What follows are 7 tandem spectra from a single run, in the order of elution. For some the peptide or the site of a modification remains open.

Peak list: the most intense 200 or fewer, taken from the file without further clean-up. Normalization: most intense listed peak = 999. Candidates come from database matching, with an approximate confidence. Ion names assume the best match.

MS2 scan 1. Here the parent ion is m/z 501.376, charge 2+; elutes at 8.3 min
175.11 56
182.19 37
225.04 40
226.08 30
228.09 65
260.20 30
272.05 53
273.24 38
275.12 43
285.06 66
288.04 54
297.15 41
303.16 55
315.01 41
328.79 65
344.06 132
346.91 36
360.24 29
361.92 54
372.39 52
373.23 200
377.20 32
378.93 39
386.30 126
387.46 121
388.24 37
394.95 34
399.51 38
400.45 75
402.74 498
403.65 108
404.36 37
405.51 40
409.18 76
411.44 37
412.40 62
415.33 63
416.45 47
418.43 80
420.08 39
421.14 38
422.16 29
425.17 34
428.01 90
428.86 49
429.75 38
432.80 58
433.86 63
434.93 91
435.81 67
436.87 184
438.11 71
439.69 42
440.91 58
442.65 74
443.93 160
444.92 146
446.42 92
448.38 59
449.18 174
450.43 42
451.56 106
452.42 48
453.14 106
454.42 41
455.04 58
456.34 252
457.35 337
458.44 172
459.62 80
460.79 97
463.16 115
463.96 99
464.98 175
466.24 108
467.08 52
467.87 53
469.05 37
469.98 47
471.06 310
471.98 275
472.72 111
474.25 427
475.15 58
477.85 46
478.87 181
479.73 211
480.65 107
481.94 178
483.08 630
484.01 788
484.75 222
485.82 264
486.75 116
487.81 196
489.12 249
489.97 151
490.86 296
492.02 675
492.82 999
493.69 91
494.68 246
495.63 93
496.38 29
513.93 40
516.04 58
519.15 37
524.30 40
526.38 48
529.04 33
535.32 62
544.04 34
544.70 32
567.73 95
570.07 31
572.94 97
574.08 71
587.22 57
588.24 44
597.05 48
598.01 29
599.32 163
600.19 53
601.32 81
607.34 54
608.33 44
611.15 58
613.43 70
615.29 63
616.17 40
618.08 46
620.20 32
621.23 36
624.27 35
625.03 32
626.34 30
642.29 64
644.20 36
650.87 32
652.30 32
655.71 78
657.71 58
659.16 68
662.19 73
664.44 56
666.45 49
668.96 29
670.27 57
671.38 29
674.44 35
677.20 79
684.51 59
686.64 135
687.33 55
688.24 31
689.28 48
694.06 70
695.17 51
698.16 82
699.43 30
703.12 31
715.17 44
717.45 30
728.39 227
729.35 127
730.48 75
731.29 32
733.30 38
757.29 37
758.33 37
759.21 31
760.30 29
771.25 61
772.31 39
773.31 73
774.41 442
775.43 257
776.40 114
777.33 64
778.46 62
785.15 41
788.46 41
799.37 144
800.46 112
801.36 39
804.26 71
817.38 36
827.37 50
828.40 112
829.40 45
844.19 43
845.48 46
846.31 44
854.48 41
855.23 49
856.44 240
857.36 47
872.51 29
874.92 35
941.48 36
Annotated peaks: nothing assigned
First choice: no reliable match

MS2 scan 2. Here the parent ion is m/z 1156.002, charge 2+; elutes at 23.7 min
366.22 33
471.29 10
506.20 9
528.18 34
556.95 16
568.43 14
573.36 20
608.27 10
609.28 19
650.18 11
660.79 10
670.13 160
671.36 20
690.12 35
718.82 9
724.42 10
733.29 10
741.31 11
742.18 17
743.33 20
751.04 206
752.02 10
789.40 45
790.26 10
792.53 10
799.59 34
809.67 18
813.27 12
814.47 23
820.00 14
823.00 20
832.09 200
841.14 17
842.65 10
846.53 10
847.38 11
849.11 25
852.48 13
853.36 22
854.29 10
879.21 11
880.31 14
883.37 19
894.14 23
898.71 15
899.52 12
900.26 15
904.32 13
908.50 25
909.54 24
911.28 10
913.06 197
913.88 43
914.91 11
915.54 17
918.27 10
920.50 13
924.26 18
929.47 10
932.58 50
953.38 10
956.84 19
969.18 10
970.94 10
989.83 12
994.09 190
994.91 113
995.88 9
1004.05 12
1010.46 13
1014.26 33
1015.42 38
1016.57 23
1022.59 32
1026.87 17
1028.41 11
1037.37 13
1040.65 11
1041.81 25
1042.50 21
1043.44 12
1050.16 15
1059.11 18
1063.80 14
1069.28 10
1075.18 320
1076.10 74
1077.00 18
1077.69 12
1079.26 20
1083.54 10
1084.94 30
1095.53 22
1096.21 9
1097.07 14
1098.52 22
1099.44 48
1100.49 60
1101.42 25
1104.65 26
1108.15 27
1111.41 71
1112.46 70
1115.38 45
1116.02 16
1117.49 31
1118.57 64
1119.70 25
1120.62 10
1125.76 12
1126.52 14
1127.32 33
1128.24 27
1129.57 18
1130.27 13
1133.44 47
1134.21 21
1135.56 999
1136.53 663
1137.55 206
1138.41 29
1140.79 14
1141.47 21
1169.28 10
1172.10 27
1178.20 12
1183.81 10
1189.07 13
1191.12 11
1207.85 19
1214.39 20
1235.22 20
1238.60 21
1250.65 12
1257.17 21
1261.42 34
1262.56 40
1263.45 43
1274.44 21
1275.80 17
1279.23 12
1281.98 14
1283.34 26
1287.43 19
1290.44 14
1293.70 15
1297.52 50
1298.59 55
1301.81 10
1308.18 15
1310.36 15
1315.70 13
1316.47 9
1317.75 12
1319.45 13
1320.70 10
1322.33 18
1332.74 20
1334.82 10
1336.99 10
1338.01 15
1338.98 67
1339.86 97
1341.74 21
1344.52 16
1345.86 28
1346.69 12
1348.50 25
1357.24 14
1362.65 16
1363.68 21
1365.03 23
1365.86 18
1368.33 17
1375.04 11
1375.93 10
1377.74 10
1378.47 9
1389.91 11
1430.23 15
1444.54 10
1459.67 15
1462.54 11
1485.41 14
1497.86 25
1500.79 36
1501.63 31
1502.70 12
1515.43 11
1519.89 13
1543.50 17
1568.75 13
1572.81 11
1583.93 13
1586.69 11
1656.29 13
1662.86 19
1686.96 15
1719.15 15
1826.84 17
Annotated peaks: nothing assigned
First choice: unassigned

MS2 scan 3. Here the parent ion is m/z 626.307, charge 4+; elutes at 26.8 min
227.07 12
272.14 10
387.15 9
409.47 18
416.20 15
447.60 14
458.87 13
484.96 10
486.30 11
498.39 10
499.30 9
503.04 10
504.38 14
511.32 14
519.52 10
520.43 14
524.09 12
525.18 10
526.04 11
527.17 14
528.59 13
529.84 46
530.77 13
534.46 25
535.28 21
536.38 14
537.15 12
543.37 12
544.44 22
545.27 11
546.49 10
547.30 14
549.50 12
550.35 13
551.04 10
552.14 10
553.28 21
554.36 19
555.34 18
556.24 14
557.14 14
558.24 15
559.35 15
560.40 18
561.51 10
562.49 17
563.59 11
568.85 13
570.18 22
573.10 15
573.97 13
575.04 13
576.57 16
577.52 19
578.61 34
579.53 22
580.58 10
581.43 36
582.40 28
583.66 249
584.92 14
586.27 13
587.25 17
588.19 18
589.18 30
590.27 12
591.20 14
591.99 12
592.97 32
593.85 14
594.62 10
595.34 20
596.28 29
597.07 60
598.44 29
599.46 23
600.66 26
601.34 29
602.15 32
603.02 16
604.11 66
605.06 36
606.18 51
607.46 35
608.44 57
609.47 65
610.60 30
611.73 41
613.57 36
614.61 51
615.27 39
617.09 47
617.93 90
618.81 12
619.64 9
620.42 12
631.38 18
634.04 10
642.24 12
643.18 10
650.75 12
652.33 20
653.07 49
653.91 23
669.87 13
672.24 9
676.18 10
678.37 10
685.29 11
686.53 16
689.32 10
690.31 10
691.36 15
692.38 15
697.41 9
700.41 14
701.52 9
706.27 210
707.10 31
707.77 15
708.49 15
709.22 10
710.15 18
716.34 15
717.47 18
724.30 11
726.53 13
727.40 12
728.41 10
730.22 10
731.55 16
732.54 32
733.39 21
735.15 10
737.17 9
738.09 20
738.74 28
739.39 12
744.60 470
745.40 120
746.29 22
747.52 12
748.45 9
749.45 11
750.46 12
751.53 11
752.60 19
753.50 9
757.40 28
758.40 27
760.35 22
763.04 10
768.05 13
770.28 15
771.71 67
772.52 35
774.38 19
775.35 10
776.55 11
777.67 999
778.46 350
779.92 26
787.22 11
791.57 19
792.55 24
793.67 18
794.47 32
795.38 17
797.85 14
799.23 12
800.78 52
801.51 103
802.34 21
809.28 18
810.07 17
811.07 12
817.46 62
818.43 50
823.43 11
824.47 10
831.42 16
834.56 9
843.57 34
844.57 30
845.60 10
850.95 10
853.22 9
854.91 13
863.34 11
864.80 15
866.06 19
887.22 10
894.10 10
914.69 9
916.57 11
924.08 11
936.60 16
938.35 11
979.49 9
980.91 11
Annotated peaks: 544.44 is y5; 817.46 is y7 +WS; 732.54 is y12²⁺; 706.27 is y18³⁺; 744.60 is y19³⁺ +D; 777.67 is y20³⁺ +V; 545.27 is y5 isotope
First choice: TAVDC(cam)GAVKHC(cam)QQMVWSKPTAK [very strong]

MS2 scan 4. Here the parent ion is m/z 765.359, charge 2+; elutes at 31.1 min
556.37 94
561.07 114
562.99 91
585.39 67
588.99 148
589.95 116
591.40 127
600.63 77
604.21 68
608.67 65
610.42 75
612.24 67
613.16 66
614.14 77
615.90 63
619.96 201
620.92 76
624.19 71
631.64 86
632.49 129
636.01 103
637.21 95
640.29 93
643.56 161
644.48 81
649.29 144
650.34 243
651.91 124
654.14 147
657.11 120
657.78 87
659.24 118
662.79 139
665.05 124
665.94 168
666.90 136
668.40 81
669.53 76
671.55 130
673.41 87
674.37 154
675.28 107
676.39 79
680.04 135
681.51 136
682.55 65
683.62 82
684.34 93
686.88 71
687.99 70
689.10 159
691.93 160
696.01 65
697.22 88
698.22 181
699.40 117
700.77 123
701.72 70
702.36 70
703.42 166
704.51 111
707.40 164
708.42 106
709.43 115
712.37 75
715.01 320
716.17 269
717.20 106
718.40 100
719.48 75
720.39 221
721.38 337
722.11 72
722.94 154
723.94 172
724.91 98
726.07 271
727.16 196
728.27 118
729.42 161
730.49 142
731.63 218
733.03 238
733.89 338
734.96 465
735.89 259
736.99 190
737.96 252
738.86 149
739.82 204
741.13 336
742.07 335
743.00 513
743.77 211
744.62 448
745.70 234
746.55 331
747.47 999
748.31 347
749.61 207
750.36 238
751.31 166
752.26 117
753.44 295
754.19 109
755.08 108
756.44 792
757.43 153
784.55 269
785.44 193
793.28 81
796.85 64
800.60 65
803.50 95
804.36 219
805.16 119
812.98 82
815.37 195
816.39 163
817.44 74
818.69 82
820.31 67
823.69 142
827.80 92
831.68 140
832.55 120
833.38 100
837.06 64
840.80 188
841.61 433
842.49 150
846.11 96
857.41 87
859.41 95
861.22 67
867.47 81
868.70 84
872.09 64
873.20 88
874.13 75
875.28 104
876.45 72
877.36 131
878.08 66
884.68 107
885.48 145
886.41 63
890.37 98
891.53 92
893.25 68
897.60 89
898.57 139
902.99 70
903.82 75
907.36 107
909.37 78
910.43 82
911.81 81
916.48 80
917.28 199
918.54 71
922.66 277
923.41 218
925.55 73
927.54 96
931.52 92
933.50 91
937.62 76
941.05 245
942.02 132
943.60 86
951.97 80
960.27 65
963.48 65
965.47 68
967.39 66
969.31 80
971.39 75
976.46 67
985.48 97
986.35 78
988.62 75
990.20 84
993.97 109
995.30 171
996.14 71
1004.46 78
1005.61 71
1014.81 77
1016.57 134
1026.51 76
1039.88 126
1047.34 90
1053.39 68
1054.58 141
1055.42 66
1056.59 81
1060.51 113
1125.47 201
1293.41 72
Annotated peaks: nothing assigned
First choice: unassigned

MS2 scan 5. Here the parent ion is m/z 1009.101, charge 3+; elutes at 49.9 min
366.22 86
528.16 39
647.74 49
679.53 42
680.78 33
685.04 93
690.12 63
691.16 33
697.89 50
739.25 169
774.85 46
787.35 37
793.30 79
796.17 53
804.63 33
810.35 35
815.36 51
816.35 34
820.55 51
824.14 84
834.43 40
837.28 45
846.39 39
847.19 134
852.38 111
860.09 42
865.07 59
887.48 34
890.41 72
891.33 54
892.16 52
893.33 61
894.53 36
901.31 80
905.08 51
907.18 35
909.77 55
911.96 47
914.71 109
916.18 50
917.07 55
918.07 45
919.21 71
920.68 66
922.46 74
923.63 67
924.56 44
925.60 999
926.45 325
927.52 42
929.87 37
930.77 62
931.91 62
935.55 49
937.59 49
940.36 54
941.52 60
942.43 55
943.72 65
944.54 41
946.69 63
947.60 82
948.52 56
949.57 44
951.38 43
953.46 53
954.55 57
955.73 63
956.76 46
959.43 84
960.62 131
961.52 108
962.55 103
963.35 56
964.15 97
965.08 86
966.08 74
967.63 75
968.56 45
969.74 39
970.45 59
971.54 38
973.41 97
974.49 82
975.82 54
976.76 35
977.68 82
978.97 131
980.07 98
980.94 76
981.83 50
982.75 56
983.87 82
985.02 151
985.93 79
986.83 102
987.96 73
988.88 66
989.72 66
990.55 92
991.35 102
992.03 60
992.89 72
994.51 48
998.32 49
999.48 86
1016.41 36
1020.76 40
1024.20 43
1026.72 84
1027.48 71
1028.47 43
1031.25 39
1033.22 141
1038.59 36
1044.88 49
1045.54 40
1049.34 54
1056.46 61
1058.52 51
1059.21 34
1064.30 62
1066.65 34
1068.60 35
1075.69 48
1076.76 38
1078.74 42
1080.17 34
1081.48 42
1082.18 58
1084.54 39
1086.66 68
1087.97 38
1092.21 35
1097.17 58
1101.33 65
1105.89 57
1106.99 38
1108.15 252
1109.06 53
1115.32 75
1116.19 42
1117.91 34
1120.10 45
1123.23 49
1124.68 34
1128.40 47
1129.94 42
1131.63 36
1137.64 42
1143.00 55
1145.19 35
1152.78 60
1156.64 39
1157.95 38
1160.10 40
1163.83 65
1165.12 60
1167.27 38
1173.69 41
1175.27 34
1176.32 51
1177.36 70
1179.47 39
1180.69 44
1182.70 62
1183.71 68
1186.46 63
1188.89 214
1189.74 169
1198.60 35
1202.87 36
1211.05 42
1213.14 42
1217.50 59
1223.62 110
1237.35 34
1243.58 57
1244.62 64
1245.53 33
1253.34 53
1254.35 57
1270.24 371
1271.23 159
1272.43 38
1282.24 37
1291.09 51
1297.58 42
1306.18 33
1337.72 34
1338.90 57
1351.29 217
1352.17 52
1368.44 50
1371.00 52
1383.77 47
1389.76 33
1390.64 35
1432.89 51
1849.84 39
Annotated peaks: nothing assigned
First choice: unidentified

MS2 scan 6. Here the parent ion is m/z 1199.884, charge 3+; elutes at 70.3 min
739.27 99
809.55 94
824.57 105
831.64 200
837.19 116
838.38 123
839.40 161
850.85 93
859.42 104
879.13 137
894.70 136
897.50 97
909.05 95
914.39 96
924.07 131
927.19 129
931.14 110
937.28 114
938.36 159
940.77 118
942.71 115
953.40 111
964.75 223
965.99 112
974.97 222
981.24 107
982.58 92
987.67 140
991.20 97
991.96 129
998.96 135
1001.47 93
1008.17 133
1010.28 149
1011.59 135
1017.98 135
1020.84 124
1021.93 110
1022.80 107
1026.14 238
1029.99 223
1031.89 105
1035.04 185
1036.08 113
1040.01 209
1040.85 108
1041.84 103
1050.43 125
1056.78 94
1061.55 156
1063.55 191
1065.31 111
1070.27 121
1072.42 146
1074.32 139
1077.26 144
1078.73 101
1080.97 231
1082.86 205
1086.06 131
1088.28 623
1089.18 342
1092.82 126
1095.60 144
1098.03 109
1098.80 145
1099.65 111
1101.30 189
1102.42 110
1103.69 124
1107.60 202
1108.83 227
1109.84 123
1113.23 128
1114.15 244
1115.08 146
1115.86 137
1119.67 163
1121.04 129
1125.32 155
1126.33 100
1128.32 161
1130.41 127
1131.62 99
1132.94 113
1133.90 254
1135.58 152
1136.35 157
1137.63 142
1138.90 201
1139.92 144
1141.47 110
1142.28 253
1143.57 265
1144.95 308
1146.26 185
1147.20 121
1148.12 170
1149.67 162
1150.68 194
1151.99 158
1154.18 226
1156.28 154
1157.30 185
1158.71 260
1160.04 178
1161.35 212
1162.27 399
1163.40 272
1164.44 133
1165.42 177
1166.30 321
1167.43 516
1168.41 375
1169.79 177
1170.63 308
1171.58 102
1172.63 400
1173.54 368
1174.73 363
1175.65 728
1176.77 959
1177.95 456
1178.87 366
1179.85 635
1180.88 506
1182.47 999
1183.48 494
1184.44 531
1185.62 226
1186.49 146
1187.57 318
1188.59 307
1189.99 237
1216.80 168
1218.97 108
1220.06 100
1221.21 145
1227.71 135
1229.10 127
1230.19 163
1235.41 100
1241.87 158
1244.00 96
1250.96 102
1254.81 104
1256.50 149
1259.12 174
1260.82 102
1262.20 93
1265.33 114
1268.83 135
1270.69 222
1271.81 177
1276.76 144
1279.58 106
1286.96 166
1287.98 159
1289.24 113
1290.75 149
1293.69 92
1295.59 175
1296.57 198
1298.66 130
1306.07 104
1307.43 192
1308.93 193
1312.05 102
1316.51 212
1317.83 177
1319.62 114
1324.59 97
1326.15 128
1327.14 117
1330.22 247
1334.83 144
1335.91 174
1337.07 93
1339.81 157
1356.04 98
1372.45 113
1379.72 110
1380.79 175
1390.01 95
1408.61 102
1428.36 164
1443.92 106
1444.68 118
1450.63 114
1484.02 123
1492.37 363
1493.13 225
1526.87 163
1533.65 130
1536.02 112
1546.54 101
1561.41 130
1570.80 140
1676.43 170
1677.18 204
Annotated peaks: nothing assigned
First choice: not identified

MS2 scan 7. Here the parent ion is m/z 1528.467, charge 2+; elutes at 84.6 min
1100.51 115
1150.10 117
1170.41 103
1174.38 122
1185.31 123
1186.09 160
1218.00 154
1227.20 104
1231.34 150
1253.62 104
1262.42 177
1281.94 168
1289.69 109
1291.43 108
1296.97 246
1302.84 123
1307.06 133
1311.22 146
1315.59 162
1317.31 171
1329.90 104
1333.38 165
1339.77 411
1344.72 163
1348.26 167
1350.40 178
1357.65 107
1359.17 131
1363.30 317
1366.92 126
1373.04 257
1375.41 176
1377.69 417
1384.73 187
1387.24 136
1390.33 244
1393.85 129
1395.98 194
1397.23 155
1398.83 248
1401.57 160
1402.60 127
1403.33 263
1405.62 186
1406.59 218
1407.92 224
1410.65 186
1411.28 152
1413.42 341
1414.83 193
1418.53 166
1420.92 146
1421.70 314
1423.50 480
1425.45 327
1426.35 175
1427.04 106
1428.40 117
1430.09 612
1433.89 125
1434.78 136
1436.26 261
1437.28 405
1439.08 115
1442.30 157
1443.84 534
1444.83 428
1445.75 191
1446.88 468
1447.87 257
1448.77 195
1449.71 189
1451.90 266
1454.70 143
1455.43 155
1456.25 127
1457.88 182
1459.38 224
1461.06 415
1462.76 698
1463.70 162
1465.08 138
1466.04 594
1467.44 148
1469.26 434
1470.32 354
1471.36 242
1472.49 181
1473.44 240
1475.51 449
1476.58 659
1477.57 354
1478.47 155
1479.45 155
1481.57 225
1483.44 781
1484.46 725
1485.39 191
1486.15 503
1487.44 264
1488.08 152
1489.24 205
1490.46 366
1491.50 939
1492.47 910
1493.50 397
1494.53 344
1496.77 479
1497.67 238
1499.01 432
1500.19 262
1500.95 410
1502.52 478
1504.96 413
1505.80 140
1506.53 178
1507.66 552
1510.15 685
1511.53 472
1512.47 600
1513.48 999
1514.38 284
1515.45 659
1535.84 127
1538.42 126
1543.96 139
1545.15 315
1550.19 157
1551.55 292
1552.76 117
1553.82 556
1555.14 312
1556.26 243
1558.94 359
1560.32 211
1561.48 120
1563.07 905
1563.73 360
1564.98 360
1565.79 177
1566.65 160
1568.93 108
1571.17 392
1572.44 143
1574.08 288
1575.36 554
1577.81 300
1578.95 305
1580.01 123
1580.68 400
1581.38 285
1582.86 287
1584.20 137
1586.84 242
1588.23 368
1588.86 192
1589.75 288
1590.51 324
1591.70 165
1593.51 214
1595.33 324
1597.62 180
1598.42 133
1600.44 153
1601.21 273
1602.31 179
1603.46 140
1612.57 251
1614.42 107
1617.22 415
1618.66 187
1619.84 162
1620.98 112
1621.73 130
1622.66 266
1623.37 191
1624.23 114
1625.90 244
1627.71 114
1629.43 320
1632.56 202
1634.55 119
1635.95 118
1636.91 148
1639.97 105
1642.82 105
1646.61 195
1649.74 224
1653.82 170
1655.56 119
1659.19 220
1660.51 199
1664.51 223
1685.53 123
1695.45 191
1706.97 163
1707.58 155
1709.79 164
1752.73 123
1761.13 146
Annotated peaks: nothing assigned
First choice: not identified

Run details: Taxon: Mus musculus. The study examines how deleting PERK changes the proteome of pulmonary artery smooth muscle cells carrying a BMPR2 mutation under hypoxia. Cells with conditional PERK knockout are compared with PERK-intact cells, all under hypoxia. Recorded for this sample: material: pulmonary artery smooth muscle cells; genotype: BMPR2 mutant, PERK conditional knockout; treatment: hypoxia. Proteins were digested with trypsin. Instrument used: Orbitrap Fusion ETD. MS2 resolution: low (0.5 m/z tolerance).